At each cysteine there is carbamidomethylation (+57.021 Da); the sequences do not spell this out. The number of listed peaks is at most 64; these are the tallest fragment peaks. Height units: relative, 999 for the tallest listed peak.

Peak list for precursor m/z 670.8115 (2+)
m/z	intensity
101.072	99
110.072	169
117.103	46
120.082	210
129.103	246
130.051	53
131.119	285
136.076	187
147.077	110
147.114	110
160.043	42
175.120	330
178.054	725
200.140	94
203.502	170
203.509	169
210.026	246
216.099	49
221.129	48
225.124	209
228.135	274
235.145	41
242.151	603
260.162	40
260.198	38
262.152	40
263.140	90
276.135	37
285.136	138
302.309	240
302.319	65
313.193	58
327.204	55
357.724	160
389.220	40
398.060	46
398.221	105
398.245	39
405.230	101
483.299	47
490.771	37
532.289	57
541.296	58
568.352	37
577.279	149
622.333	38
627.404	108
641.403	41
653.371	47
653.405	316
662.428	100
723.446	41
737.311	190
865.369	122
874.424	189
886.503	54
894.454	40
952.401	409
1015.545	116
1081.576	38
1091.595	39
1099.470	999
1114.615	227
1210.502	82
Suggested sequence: IQFSQCGDVMR (confidence 0.99)
PTMs: only the fixed ones | Chemical formula: C55H89N17O18S2 | Monoisotopic mass: 1339.6013 Da | Bond coverage: 7 of 10 | Taxon: Bos taurus | Observed mass: 1339.608 Da | Residues the ladder does not order: I1-Q2, G7-D8, V9-M10
Assignments:
y9+ 1099.47
b2+ 242.15
y8+ 952.40
y1+ 175.12
immonium F 120.08
b2-NH3+ 225.12
y6+ 737.31
y5+ 577.28
y7+ 865.37
y3+ 405.23
immonium Q 101.07
y10-NH3+ 1210.50
b3+ 389.22

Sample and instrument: Sample from Bos taurus. The study tests whether a physiologically relevant residual level of MEHP (20 nM) during in vitro maturation of bovine oocytes alters the oocytes and the blastocysts derived from them. The oocytes were matured with or without MEHP for 22 h, and a feasibility proteomic comparison was made on pools of 200 mature oocytes per group (control and MEHP). The sample: material: in vitro matured oocytes (pool of 200). Enzyme: trypsin. Data acquired on Q Exactive.